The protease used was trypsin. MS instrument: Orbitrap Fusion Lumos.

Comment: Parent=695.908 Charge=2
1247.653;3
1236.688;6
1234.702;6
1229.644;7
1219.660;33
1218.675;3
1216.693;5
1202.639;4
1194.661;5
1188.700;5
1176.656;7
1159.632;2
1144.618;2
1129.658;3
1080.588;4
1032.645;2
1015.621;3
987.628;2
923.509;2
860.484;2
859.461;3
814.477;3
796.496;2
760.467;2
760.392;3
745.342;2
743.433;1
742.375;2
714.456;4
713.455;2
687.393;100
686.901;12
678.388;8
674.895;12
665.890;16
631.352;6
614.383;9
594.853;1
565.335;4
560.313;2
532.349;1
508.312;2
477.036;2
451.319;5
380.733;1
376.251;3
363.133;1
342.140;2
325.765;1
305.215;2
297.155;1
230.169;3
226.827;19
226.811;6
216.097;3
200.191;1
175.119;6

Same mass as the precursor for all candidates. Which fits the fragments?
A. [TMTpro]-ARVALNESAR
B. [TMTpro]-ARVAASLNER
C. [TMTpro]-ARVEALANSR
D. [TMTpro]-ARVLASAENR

Choose C, [TMTpro]-ARVEALANSR. Matching b and y ions: 6 for A, 6 for B, 13 for C and 6 for D.

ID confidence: very high, 99%
Peak assignments:
175.119,y1
305.215,whole tag
376.251,b1
508.312,b7^2
532.349,b2
560.313,y5
565.335,b8^2
631.352,y6
686.901,p-H2O^2
687.393,p-NH3^2
742.375,y7-H2O
743.433,b4-NH3
760.392,y7
760.467,b4
814.477,b5-NH3
859.461,y8
987.628,a7
1015.621,b7
1129.658,b8
1188.700,a9
1216.693,b9